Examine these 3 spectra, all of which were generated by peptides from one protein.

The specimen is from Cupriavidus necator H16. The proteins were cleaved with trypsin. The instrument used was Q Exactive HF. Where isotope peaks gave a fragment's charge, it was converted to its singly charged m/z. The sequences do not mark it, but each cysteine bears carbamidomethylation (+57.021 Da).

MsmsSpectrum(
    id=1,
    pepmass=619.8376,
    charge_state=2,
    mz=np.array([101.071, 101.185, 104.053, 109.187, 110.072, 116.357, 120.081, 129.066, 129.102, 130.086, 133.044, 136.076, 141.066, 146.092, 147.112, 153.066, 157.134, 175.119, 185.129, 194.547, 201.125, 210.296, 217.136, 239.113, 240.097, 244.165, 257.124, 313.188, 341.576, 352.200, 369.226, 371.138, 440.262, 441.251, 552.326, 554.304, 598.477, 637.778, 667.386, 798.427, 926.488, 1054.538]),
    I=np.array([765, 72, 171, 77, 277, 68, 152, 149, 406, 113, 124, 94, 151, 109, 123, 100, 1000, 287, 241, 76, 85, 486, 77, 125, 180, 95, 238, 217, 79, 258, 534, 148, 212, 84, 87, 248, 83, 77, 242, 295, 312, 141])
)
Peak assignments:
m/z 101.071: immonium Q
m/z 104.053: immonium M
m/z 157.134: a2
m/z 175.119: y1
m/z 185.129: b2
m/z 257.124: internal QQ
m/z 313.188: b3
m/z 352.200: y3-NH3
m/z 369.226: y3
m/z 440.262: y4
m/z 441.251: b4
m/z 554.304: y5
m/z 667.386: y6
m/z 798.427: y7
m/z 926.488: y8
m/z 1054.538: y9
Interpretation: AIQQMLNAPPR 99%

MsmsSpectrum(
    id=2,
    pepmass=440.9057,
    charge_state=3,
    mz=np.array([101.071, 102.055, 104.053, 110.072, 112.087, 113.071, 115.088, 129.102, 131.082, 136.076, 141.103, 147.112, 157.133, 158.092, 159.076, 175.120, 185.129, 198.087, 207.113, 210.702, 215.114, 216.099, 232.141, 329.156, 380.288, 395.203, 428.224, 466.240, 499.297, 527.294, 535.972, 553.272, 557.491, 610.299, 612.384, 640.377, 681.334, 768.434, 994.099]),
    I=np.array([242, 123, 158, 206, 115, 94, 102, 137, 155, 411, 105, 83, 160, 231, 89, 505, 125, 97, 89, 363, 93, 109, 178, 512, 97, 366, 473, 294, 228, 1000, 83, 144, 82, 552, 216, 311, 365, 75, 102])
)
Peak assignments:
m/z 112.087: immonium R-NH3
m/z 131.082: internal SA-CO
m/z 136.076: immonium Y
m/z 157.133: internal LA-CO
m/z 158.092: y1-NH3
m/z 159.076: internal SA
m/z 175.120: y1
m/z 185.129: internal LA
m/z 198.087: internal AGS-H2O
m/z 215.114: y2-NH3
m/z 216.099: internal AGS
m/z 232.141: y2
m/z 329.156: b3
m/z 395.203: y3
m/z 428.224: b4
m/z 466.240: y4
m/z 499.297: a5
m/z 527.294: b5
m/z 553.272: y5
m/z 610.299: y6
m/z 612.384: a6
m/z 640.377: b6
m/z 681.334: y7
m/z 768.434: b8
Interpretation: RGDVVLAGSAYGR 99%

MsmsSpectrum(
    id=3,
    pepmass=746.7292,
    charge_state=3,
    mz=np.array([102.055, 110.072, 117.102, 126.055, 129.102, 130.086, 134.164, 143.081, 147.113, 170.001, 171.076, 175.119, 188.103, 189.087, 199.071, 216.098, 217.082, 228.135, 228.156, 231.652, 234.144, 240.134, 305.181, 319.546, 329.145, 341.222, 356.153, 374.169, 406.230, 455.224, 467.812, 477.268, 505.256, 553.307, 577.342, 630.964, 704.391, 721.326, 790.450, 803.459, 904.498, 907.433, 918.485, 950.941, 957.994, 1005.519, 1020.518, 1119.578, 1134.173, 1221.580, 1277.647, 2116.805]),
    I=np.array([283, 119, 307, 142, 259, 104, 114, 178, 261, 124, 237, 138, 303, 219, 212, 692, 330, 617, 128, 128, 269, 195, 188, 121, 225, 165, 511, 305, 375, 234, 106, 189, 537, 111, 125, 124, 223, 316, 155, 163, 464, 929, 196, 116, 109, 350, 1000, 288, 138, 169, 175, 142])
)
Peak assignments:
m/z 102.055: immonium E
m/z 110.072: immonium H
m/z 129.102: y1-H2O
m/z 130.086: y1-NH3
m/z 147.113: y1
m/z 228.135: b2
m/z 234.144: y2
m/z 305.181: y3
m/z 329.145: internal DVN
m/z 341.222: b3
m/z 406.230: y4
m/z 477.268: y5
m/z 577.342: b5
m/z 704.391: y7
m/z 790.450: b8
m/z 803.459: y8
m/z 904.498: b10
m/z 918.485: y9
m/z 1005.519: y10
m/z 1221.580: y12
Interpretation: VQIVHGGVGGISESDVNLATASK 99%

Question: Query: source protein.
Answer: Translation initiation factor IF-2 (infB, Q0K9B9).

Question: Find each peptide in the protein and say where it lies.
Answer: AIQQMLNAPPR (252-262), RGDVVLAGSAYGR (666-678), VQIVHGGVGGISESDVNLATASK (791-813).

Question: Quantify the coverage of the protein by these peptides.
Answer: Residues covered: 47; residues in the protein: 962; coverage: 5%.